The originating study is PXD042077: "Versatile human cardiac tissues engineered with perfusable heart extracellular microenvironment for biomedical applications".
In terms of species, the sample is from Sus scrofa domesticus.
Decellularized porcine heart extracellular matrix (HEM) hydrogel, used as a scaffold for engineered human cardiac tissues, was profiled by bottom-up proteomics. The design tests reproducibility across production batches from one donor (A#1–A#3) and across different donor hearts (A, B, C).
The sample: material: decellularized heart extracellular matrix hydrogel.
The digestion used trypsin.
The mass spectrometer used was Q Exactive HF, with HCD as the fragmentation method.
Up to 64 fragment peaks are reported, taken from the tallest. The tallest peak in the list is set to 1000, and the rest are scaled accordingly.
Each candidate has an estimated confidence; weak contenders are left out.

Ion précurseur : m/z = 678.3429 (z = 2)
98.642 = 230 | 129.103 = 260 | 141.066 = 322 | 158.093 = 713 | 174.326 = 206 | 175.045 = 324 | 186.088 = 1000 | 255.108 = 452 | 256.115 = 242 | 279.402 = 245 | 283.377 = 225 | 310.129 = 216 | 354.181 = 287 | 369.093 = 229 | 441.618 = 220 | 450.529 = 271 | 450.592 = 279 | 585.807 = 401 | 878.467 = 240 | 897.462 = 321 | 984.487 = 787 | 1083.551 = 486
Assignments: y8 897.462, y9 +S 984.487, y10 +V 1083.551, y11^2 +S 585.807, b2 +NA 186.088, y1-H2O 129.103, b3-H2O 255.108, b4-H2O 354.181, a2 158.093
Possible peptides:
- NASVSDSGKYTVK: 0.90
Calculated monoisotopic mass: 1354.6729 Da; Bonds covered: 4 of 12